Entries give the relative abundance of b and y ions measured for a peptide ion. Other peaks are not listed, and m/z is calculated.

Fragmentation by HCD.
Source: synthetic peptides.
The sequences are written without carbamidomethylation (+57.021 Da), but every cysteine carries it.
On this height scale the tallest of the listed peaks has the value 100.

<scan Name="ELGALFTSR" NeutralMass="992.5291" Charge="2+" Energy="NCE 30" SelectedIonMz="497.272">
<mz_values>175.119 243.134 262.151 300.155 312.179 363.199 371.193 510.267 623.351 694.388 751.410 864.494</mz_values>
<intensity_values>6 10 10 6 5 38 5 100 64 13 100 3</intensity_values>
<label>"y1" "b2" "y2" "b3" "y5²⁺" "y3" "b4" "y4" "y5" "y6" "y7" "y8"</label>
</scan>

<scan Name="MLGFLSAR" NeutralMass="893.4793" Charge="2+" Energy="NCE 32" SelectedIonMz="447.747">
<mz_values>175.119 245.132 246.156 302.153 333.188 446.272 593.341 650.362 763.446</mz_values>
<intensity_values>8 11 1 6 8 14 9 100 22</intensity_values>
<label>"y1" "b2" "y2" "b3" "y3" "y4" "y5" "y6" "y7"</label>
</scan>

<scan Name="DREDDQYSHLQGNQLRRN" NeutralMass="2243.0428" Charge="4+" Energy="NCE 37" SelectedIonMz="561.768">
<mz_values>133.061 272.135 289.162 316.120 380.149 401.178 412.562 429.239 441.573 493.268 516.205 549.810 573.726 618.339 630.268 631.232 661.855 743.387 759.290 922.354 1009.386</mz_values>
<intensity_values>16 8 7 7 5 7 30 15 11 58 35 100 6 60 3 89 72 15 69 15 14</intensity_values>
<label>"y1" "b2" "y2" "b5²⁺" "b6²⁺" "b3" "y10³⁺" "y7²⁺" "y11³⁺" "y8²⁺" "b4" "y9²⁺" "b9²⁺" "y10²⁺" "b10²⁺" "b5" "y11²⁺" "y12²⁺" "b6" "b7" "b8"</label>
</scan>

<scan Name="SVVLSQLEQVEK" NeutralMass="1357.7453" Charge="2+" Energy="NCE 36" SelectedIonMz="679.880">
<mz_values>147.113 187.108 276.155 286.176 375.224 399.260 503.282 632.325 745.409 873.468 960.500 1073.584 1172.652</mz_values>
<intensity_values>8 100 9 49 12 4 16 19 19 7 43 21 8</intensity_values>
<label>"y1" "b2" "y2" "b3" "y3" "b4" "y4" "y5" "y6" "y7" "y8" "y9" "y10"</label>
</scan>